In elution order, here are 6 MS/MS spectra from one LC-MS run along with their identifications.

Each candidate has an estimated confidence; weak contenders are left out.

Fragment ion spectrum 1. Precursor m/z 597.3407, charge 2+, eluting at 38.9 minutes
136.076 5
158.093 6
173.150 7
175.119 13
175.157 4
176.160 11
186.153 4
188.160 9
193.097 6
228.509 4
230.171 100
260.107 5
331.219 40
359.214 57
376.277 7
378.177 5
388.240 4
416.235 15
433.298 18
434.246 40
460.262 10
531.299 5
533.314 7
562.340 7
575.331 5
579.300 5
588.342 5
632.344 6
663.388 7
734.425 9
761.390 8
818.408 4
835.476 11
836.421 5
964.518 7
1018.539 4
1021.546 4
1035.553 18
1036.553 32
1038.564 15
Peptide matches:
#1 (+229.16)-ETATEGK(+229.16) (secure)
Mods: a TMT 6/10/11-plex tag on the N-terminus and a TMT 6/10/11-plex tag on K7
Precursor mass error: -3.1 ppm
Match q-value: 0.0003
From protein: Putative proline--tRNA ligase YHR020W (YHR020W, P38708)
Stretches of unproven order: none
Ion assignments:
376.277  y1
433.298  y2
562.340  y3
663.388  y4
734.425  y5
835.476  y6
359.214  b1
460.262  b2
531.299  b3
632.344  b4
761.390  b5
818.408  b6
331.219  a1
588.342  parent-H2O++
230.171  cleaved tag

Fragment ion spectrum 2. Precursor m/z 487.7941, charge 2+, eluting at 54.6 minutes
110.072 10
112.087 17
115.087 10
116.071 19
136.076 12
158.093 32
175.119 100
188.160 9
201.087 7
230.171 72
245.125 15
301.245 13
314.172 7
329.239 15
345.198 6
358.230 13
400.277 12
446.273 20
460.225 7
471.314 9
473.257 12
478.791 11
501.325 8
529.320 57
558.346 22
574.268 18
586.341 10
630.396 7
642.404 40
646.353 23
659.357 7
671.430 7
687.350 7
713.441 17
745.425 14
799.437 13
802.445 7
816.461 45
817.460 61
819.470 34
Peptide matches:
#1 (+229.16)-VAELASR (secure)
Mods: a TMT 6/10/11-plex tag on the N-terminus
Precursor mass error: -2.3 ppm
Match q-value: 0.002
Stretches of unproven order: none
Ion assignments:
175.119  y1
446.273  y4
646.353  y6
329.239  b1
400.277  b2
529.320  b3
642.404  b4
713.441  b5
158.093  y1-NH3
245.125  y2-NH3
301.245  a1
501.325  a3
478.791  parent-H2O++
201.087  int. AE
314.172  int. AEL
112.087  Imm-R-NH3
230.171  cleaved tag

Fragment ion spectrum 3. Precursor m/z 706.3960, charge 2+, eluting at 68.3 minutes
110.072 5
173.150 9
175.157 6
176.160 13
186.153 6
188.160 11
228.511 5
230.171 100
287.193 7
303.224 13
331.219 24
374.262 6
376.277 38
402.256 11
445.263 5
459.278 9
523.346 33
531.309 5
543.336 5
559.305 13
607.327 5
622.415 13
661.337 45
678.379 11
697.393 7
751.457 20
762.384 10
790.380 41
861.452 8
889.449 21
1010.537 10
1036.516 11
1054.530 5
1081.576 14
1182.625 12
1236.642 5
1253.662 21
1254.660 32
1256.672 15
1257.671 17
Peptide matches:
#1 (+229.16)-TAGSDEVFK(+229.16) (secure)
Mods: a TMT 6/10/11-plex tag on the N-terminus and a TMT 6/10/11-plex tag on K9
Precursor mass error: +1.0 ppm
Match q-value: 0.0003
From protein: Ran GTPase-activating protein 1 (RNA1, P11745)
Stretches of unproven order: S4-D5
Ion assignments:
376.277  y1
523.346  y2
622.415  y3
751.457  y4
1010.537  y7
1081.576  y8
331.219  b1
402.256  b2
459.278  b3
661.337  b5
790.380  b6
889.449  b7
1036.516  b8
303.224  a1
374.262  a2
762.384  a6
861.452  a7
697.393  parent-H2O++
230.171  cleaved tag

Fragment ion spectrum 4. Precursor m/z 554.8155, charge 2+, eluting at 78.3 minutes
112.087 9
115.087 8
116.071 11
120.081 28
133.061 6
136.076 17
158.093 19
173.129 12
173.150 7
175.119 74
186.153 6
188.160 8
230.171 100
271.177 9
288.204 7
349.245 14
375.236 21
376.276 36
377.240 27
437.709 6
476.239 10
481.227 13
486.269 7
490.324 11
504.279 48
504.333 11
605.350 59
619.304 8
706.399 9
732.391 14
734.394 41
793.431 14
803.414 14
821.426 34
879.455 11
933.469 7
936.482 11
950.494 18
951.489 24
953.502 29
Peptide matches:
#1 (+229.16)-FIDESIR (secure)
Mods: a TMT 6/10/11-plex tag on the N-terminus
Precursor mass error: +3.4 ppm
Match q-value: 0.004
From protein: Putative mitochondrial cysteine synthase (MCY1, P53206)
Stretches of unproven order: none
Ion assignments:
175.119  y1
288.204  y2
375.236  y3
504.279  y4
619.304  y5
732.391  y6
377.240  b1
490.324  b2
605.350  b3
734.394  b4
821.426  b5
158.093  y1-NH3
271.177  y2-NH3
486.269  y4-H2O
803.414  b5-H2O
349.245  a1
706.399  a4
793.431  a5
112.087  Imm-R-NH3
120.081  Imm-F
230.171  cleaved tag

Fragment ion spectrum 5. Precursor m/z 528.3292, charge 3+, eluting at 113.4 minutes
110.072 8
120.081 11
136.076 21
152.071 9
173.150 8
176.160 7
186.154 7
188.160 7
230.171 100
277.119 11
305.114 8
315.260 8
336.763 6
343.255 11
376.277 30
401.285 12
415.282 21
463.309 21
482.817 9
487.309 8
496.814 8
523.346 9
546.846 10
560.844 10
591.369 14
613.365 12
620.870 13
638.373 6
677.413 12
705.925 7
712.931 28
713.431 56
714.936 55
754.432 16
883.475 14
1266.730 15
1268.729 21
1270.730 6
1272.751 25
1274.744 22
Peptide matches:
#1 (+229.16)-LK(+229.16)EYQSK(+229.16) (secure)
Mods: a TMT 6/10/11-plex tag on the N-terminus, a TMT 6/10/11-plex tag on K2 and a TMT 6/10/11-plex tag on K7
Precursor mass error: -2.6 ppm
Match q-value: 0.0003
Stretches of unproven order: none
Ion assignments:
376.277  y1
463.309  y2
591.369  y3
754.432  y4
883.475  y5
620.870  y6++
343.255  b1
415.282  b3++
496.814  b4++
560.844  b5++
315.260  a1
136.076  Imm-Y
230.171  cleaved tag

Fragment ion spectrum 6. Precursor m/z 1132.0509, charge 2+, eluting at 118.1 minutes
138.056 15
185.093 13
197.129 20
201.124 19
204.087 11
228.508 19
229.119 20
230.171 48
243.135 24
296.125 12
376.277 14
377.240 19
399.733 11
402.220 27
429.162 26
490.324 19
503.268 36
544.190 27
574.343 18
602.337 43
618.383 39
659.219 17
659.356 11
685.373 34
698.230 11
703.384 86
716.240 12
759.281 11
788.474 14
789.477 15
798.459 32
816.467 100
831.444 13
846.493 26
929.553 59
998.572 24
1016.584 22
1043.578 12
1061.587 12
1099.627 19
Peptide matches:
#1 (+229.16)-GDTVTLISTPSEDDDGAVEI (probable)
Mods: a TMT 6/10/11-plex tag on the N-terminus
Precursor mass error: -3.6 ppm
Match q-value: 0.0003
From protein: LSM complex subunit LSM3 (LSM3, P57743)
Stretches of unproven order: G1-D2, T9-I20
Ion assignments:
402.220  b2
503.268  b3
602.337  b4
703.384  b5
816.467  b6
929.553  b7
1016.584  b8
243.135  y2-H2O
685.373  b5-H2O
798.459  b6-H2O
998.572  b8-H2O
1099.627  b9-H2O
574.343  a4
788.474  a6
185.093  int. PS
201.124  int. TV
229.119  int. VE
429.162  int. PSED
544.190  int. PSEDD
659.219  int. PSEDDD
230.171  cleaved tag

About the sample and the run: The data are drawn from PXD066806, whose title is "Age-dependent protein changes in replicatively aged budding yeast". The sample comes from Saccharomyces cerevisiae. The study asks which nuclear proteins change in abundance in the earliest stages of replicative aging in budding yeast. Nuclei from young daughter cells (about 0-2 generations) and moderately aged mother cells (about 6-7 generations) from mini-chemostat aging devices were compared by TMT proteomics, with 5 biological replicates per group multiplexed together. Experimental condition: strain: BY4743 (diploid); material: isolated nuclei. Protein cleavage by trypsin. These spectra were measured on Q Exactive.